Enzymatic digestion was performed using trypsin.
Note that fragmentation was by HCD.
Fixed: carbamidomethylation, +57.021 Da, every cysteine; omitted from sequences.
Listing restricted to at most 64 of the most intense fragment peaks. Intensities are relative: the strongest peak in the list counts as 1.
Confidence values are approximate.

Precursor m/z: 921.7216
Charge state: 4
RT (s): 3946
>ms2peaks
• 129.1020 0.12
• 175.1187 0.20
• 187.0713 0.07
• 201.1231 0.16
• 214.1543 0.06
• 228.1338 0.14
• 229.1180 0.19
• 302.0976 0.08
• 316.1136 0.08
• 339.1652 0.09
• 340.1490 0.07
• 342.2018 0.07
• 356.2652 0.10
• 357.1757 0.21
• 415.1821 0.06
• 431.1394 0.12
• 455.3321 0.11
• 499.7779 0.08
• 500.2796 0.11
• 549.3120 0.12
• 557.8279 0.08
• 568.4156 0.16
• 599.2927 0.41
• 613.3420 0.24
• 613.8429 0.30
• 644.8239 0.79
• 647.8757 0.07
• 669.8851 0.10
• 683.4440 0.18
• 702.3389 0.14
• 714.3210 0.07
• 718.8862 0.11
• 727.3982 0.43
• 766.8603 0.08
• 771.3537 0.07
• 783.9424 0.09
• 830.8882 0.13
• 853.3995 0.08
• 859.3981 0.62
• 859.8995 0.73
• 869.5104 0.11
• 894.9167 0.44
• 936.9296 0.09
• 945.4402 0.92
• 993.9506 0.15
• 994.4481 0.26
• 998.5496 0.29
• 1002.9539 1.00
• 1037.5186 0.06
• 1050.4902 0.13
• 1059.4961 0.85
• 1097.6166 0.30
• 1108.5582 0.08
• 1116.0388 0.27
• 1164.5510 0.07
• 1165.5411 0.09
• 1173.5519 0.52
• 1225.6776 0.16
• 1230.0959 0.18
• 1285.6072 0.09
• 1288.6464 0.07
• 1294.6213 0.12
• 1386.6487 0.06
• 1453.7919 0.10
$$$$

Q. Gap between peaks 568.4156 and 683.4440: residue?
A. Taking the difference yields 115.0284, in agreement with aspartate (D), residue mass 115.0269.

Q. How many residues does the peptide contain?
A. 32 residues in total.

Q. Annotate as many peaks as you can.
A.
ion	m/z
y1	175.1187
y4	599.2927
y5	714.3210
y10	1288.6464
y10^2	644.8239
y11^2	702.3389
y12^2	766.8603
y13^2	830.8882
y14^2	859.3981
y15^2	894.9167
y16^2	945.4402
y17^2	1002.9539
y18^2	1059.4961
y19^2	1116.0388
y20^2	1173.5519
y21^2	1230.0959
b2^2	129.1020
b3	356.2652
b4	455.3321
b5	568.4156
b6	683.4440
b8	869.5104
b9	998.5496
b9^2	499.7779
b10	1097.6166
b10^2	549.3120
b11	1225.6776
b11^2	613.3420
b12^2	669.8851
b13	1453.7919
b13^2	727.3982
b14^2	783.9424
y6-NH3	853.3995
y8-NH3	1037.5186
y9-NH3	1108.5582
y11-NH3	1386.6487
y16-NH3^2	936.9296
y17-H2O^2	993.9506
y17-NH3^2	994.4481
y18-H2O^2	1050.4902
y20-H2O^2	1164.5510
y22-NH3^2	1285.6072
b13-NH3^2	718.8862
int. GE	187.0713
int. LD-CO	201.1231
int. VQ	228.1338
int. LD	229.1180
int. DGE	302.0976
int. GEE	316.1136
int. EVQ-H2O	339.1652
int. IDI	342.2018
int. EVQ	357.1757
int. LDGE	415.1821
int. DGEE	431.1394
b11^2 isotope	613.8429
y14^2 isotope	859.8995

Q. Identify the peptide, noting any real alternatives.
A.
- KKVVLDGEEVQIDILDTAGQEDYAAIRDNYFR, probability 99%

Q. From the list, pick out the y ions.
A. y1, y4, y5, y10, y11, y12, y13, y14, y15, y16, y17, y18, y19, y20 and y21.

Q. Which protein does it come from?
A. Ras-related protein Ral-A (RALA, P11233), residues 53 to 84; the same sequence is also encoded elsewhere (other genes: 1).